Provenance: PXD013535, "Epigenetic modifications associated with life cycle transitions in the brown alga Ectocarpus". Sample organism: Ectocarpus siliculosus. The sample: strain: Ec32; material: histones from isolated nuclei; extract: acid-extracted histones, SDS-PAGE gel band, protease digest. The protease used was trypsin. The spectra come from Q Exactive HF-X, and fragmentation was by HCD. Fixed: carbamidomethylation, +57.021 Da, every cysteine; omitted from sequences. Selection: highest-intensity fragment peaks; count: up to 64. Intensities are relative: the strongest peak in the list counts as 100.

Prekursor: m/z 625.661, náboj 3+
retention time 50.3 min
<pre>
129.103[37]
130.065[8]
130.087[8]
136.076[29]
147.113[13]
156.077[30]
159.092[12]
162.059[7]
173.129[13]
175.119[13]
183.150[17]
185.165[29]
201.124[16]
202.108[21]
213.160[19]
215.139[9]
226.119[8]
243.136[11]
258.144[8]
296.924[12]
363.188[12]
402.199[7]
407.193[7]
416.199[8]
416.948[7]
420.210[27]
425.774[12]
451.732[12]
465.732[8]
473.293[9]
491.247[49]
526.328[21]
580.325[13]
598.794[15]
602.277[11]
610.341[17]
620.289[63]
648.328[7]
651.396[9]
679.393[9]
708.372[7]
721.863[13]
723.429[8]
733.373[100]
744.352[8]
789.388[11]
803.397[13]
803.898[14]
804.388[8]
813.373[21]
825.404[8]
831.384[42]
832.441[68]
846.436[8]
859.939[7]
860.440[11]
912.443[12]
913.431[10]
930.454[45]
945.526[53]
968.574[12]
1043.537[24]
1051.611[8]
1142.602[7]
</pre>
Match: LSADKDNSVLVLEAGSEK (firm)
Modified residues: none; Chemical formula: C79H135N21O31; Share of listed intensity explained: 64%; Bond coverage: 12 of 17; Source protein: Glucose-methanol-choline oxidoreductase N-terminal domain-containing protein (Esi_0003_0214, D7FW40); Residues: 79-96; Measured neutral mass: 1873.961 Da; Residues whose order the peaks leave open: L1-S2, A3-K5, D6-N7, S16-E17
Identified fragments: {"y7": 733.37, "y8": 832.44, "y6": 620.29, "y9": 945.53, "y5": 491.25, "b9": 930.45, "b8": 831.38, "y1-H2O": 129.10, "internal-VL-CO": 185.17, "y4": 420.21, "b10": 1043.54, "b8-H2O": 813.37, "internal-VL": 213.16, "b2": 201.12, "y1": 147.11, "a2": 173.13, "y3": 363.19, "b9-H2O": 912.44, "y6-H2O": 602.28, "internal-LE": 243.14, "b9-NH3": 913.43, "internal-LE-CO": 215.14, "b7": 744.35, "y1-NH3": 130.09, "b5²⁺": 258.14, "b8²⁺": 416.20, "b9²⁺": 465.73, "y4-H2O": 402.20, "b8-H2O²⁺": 407.19, "b11": 1142.60}